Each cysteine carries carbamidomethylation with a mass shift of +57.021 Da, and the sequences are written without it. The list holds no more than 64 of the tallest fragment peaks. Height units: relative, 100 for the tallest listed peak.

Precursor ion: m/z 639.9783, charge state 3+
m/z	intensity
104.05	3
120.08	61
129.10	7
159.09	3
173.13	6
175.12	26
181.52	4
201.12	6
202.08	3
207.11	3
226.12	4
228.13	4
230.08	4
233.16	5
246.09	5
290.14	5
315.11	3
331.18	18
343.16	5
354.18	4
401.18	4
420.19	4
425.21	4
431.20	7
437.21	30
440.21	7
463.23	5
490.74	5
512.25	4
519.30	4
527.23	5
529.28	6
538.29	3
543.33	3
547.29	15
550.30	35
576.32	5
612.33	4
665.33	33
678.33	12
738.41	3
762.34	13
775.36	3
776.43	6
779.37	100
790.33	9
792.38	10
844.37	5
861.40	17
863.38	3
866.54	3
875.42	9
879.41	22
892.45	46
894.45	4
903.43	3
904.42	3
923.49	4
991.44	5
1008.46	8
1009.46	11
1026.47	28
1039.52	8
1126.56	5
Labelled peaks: 104.05 -> Imm-M, 120.08 -> Imm-F, 173.13 -> internal-SI-CO, 175.12 -> y1, 201.12 -> internal-SI, 202.08 -> internal-NS, 228.13 -> internal-IN, 230.08 -> internal-ND, 246.09 -> internal-MN, 290.14 -> y2, 343.16 -> internal-IND, 420.19 -> y3-NH3, 431.20 -> b8-H2O++, 437.21 -> y3, 440.21 -> b8++, 519.30 -> a5, 529.28 -> b5-H2O, 547.29 -> b5, 550.30 -> y4, 665.33 -> y5, 678.33 -> b6, 762.34 -> y6-NH3, 775.36 -> b7-NH3, 779.37 -> y6, 792.38 -> b7, 861.40 -> b8-H2O, 875.42 -> y7-NH3, 879.41 -> b8, 892.45 -> y7, 1008.46 -> b9-H2O, 1009.46 -> b9-NH3, 1026.47 -> b9, 1039.52 -> y8, 1126.56 -> y9
Suggested sequence: KSMSIMNSFINDIFDR - very high, 99%
Formula: C83H132N22O26S2
Error: +0.3 ppm
Backbone bonds with an ion: 11 of 15
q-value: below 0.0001
Protein's organism: Toxoplasma gondii
Order taken from the database: K1-I5

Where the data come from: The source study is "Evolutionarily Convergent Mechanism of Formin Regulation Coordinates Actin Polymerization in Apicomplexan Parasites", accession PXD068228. The sample was taken from Toxoplasma gondii ME49. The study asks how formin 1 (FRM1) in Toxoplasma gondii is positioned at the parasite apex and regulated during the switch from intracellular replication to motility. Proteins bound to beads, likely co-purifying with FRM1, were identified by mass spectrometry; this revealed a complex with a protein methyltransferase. Experimental condition: strain: ME49; extract: in-gel tryptic digest. Protein cleavage by trypsin. MS instrument: Orbitrap Eclipse.